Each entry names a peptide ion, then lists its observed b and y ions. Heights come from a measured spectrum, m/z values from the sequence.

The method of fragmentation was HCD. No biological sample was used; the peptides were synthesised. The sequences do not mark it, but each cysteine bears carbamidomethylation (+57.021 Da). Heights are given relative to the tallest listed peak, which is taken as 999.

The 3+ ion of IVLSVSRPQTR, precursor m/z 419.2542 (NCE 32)
175.1190 / 71 = y(1),
213.1598 / 116 = b(2),
251.1426 / 5 = y(4)^2,
276.1666 / 9 = y(2),
326.2438 / 3 = b(3),
329.1932 / 6 = y(5)^2,
372.7092 / 24 = y(6)^2,
404.2252 / 3 = y(3),
422.2434 / 48 = y(7)^2,
465.7594 / 262 = y(8)^2,
501.2780 / 110 = y(4),
522.3015 / 999 = y(9)^2,
541.3218 / 4 = b(10)^2,
571.8356 / 285 = y(10)^2,
744.4111 / 2 = y(6),
843.4796 / 3 = y(7),
930.5115 / 4 = y(8)

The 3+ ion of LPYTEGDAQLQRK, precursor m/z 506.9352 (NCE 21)
147.1128 / 7 = y(1),
211.1441 / 146 = b(2),
272.6819 / 4 = y(4)^2,
303.2139 / 5 = y(2),
336.7112 / 5 = y(5)^2,
372.2298 / 185 = y(6)^2,
374.2074 / 32 = b(3),
431.2725 / 28 = y(3),
458.2540 / 49 = y(8)^2,
475.2551 / 6 = b(4),
522.7753 / 101 = y(9)^2,
544.3566 / 40 = y(4),
573.2991 / 335 = y(10)^2,
604.2977 / 6 = b(5),
654.8307 / 999 = y(11)^2,
672.4152 / 7 = y(5),
686.8464 / 19 = b(12)^2,
703.3572 / 870 = y(12)^2,
743.4523 / 6 = y(6),
776.3461 / 85 = b(7),
847.3832 / 15 = b(8),
915.5007 / 6 = y(8),
975.4418 / 5 = b(9)

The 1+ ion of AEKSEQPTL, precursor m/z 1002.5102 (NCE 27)
233.1496 / 52 = y(2),
329.1819 / 34 = b(3),
330.2024 / 178 = y(3),
416.2140 / 64 = b(4),
458.2609 / 111 = y(4),
545.2566 / 150 = b(5),
673.3151 / 999 = b(6),
770.3679 / 69 = b(7),
802.4305 / 137 = y(7),
871.4156 / 123 = b(8)

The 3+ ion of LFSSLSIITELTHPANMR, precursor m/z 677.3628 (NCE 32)
175.1190 / 106 = y(1),
261.1598 / 430 = b(2),
348.1918 / 180 = b(3),
363.1792 / 106 = y(6)^2,
585.2902 / 363 = y(10)^2,
588.2922 / 999 = y(5),
641.8323 / 411 = y(11)^2,
698.3743 / 149 = y(12)^2,
725.3511 / 502 = y(6),
741.8903 / 476 = y(13)^2,
798.4323 / 209 = y(14)^2,
826.3988 / 499 = y(7),
841.9484 / 240 = y(15)^2,
885.4644 / 697 = y(16)^2,
939.4829 / 300 = y(8),
1068.5255 / 205 = y(9),
1169.5731 / 604 = y(10),
1282.6572 / 367 = y(11)

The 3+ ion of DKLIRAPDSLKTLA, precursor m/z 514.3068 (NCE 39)
203.1390 / 999 = y(2),
244.1292 / 998 = b(2),
304.1867 / 124 = y(3),
313.7029 / 210 = b(5)^2,
357.2133 / 641 = b(3),
397.7478 / 103 = b(7)^2,
432.2816 / 353 = y(4),
455.2613 / 56 = b(8)^2,
470.2973 / 195 = b(4),
498.7773 / 127 = b(9)^2,
555.3193 / 150 = b(10)^2,
592.8535 / 352 = y(11)^2,
619.3668 / 78 = b(11)^2,
626.3984 / 163 = b(5),
632.3978 / 110 = y(6),
649.3956 / 342 = y(12)^2,
669.8906 / 259 = b(12)^2,
697.4355 / 126 = b(6),
726.4327 / 160 = b(13)^2,
794.4883 / 103 = b(7),
844.4775 / 68 = y(8),
909.5153 / 324 = b(8),
996.5472 / 293 = b(9),
1109.6313 / 359 = b(10)

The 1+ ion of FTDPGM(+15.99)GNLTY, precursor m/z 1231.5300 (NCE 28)
283.1288 / 8 = y(2),
364.1503 / 26 = b(3),
396.2129 / 4 = y(3),
461.2031 / 10 = b(4),
518.2245 / 26 = b(5),
567.2773 / 3 = y(5),
665.2599 / 190 = b(6),
714.3127 / 30 = y(6),
722.2814 / 93 = b(7),
771.3342 / 34 = y(7),
836.3243 / 185 = b(8),
868.3869 / 999 = y(8),
949.4084 / 299 = b(9),
983.4139 / 117 = y(9),
1050.4561 / 158 = b(10),
1084.4615 / 12 = y(10)

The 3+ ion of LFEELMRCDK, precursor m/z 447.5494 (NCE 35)
147.1128 / 999 = y(1),
261.1598 / 191 = b(2),
262.1397 / 96 = y(2),
411.7017 / 134 = y(6)^2,
476.2230 / 126 = y(7)^2,
540.7443 / 375 = y(8)^2,
578.2715 / 157 = y(4),
614.2784 / 429 = y(9)^2,
709.3120 / 227 = y(5),
822.3961 / 265 = y(6),
951.4387 / 212 = y(7)